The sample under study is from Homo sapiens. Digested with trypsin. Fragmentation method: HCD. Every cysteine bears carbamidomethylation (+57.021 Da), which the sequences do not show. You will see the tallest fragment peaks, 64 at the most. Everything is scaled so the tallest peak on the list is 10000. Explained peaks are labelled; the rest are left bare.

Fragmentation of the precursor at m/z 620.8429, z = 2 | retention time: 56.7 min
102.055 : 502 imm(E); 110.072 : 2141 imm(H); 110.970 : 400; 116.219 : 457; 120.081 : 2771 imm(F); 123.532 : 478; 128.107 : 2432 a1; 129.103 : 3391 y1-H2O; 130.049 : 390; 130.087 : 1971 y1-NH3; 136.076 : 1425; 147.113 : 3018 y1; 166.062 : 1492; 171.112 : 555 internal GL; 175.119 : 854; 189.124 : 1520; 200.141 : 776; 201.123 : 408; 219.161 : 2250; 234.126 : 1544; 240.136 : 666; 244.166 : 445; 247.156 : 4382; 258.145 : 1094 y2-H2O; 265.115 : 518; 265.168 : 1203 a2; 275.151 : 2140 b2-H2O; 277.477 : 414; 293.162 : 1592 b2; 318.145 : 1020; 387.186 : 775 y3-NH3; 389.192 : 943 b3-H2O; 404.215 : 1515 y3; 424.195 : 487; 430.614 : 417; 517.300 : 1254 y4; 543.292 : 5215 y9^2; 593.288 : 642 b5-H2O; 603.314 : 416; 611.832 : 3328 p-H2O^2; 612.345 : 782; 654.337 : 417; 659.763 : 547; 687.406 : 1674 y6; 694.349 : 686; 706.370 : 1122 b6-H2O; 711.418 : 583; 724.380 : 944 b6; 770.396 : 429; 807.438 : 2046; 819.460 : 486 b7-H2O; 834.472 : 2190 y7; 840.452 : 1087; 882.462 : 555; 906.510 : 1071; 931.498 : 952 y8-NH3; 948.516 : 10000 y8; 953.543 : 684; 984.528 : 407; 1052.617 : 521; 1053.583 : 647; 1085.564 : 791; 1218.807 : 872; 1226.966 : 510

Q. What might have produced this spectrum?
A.
#1 (+42.01)-IHNFGLIQEK (prob. 90%)